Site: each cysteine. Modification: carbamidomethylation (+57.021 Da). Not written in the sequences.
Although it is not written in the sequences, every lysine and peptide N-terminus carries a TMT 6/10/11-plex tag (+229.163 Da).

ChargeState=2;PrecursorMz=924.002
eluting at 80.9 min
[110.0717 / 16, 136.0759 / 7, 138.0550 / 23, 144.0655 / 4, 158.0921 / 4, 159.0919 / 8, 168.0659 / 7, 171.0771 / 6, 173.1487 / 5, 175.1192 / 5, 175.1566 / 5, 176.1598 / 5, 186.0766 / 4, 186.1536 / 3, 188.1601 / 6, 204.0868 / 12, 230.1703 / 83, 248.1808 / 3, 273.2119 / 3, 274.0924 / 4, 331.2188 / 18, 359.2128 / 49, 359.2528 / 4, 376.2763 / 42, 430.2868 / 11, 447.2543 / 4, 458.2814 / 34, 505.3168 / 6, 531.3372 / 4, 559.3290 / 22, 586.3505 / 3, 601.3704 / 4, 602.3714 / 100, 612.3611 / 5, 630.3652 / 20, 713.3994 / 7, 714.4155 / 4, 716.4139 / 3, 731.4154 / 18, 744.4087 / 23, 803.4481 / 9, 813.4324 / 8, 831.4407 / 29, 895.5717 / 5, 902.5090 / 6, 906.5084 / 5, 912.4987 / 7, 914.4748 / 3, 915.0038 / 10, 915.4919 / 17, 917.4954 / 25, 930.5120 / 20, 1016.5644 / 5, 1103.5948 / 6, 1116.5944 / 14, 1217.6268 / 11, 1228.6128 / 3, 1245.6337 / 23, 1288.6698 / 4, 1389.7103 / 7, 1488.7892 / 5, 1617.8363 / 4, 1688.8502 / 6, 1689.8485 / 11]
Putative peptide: EVTANSVWEPEK
Assignment confidence: 0.99
PTMs: only the fixed ones; Monoisotopic mass: 1845.9878 Da; Share of listed intensity explained: 80%; Backbone bonds with an ion: 11 of 11; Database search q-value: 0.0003; Residues whose order the peaks leave open: none
Fragment ions:
- y3, 602.3714
- intact tag, 230.1703
- b1, 359.2128
- y1, 376.2763
- b2, 458.2814
- b6, 831.4407
- y5, 917.4954
- b9, 1245.6337
- b5, 744.4087
- b3, 559.3290
- b7, 930.5120
- b4, 630.3652
- a1, 331.2188
- y4, 731.4154
- precursor-NH3++, 915.4919
- b8, 1116.5944
- a2, 430.2868
- y8, 1217.6268
- precursor-H2O++, 915.0038
- a6, 803.4481
- b6-H2O, 813.4324
- Imm-W, 159.0919
- b7-H2O, 912.4987
- y10, 1389.7103
- y4-H2O, 713.3994
- a7, 902.5090
- y7, 1103.5948
- y2, 505.3168
- y6, 1016.5644
- b4-H2O, 612.3611
- y11, 1488.7892
- a3, 531.3372
- y9, 1288.6698
- y1-NH3, 359.2528
- a5, 716.4139
- b9-NH3, 1228.6128

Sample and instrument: The biological material was derived from Canis lupus familiaris. The protein sample was treated with trypsin for digestion. Measured on Q Exactive Plus.